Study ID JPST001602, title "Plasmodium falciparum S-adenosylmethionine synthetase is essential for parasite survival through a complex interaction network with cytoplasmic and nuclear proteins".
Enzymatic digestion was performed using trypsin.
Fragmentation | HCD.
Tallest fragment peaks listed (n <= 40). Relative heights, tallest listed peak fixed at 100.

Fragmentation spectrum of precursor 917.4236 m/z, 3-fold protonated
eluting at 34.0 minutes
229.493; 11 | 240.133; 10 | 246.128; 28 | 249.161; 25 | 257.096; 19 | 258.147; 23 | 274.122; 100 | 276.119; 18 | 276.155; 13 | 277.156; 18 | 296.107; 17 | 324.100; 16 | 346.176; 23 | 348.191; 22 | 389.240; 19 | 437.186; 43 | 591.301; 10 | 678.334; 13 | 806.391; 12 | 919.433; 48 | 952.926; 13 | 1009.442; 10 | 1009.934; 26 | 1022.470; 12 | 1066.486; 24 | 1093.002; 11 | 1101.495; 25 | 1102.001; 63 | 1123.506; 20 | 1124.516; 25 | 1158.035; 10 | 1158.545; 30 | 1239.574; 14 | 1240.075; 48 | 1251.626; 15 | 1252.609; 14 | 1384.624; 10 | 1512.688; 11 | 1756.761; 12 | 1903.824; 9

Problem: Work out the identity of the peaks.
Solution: a2 (246.13); y2-H2O (258.15); b2 (274.12); y2 (276.16); int YIA (348.19); y3 (389.24); b3 (437.19); y5 (591.30); y6 (678.33); y7 (806.39); y9 (1022.47); y10 (1123.51); y10 isotope (1124.52); b10 (1239.57)

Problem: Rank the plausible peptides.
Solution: {"LC(cam)YIALNFDEEMKTSEQSSDIEK": "confident"}

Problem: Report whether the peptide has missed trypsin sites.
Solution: 1 skipped, after K13.

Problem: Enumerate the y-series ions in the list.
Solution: y2, y3, y5, y6, y7, y9 and y10.